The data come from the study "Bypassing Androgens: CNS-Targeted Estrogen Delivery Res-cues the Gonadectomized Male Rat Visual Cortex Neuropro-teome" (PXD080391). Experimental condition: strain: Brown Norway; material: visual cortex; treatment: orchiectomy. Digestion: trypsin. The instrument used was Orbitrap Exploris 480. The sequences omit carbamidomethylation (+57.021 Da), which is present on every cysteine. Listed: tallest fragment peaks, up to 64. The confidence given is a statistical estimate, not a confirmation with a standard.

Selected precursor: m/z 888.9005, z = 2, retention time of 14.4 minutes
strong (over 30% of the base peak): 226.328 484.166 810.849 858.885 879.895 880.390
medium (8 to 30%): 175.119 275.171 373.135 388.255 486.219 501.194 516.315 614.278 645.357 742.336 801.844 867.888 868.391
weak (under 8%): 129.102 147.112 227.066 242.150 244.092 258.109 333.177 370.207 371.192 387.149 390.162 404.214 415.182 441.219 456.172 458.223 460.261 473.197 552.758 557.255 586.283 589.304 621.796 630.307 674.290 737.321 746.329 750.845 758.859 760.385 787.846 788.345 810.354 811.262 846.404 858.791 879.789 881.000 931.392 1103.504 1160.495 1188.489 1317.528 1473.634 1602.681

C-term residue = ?
Arginine, i.e. R.

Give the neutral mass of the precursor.
1775.786 Da, where the mass equals 2 times (m/z − 1.00728).

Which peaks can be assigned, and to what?
  175.12 y1
  387.15 int. EQE
  460.26 y3
  589.30 y4
  621.80 y9-NH3^2+
  630.31 y9^2+
  674.29 b5
  737.32 b11^2+
  758.86 y11^2+
  801.84 b12^2+
  846.40 y6
  879.90 parent-H2O^2+
  880.39 parent-NH3^2+
  931.39 b7
  1103.50 y8
  1160.50 a9
  1188.49 b9
  1317.53 b10
  1473.63 b11
  1602.68 b12

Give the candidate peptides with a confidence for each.
* MEQERQEQEERER, confident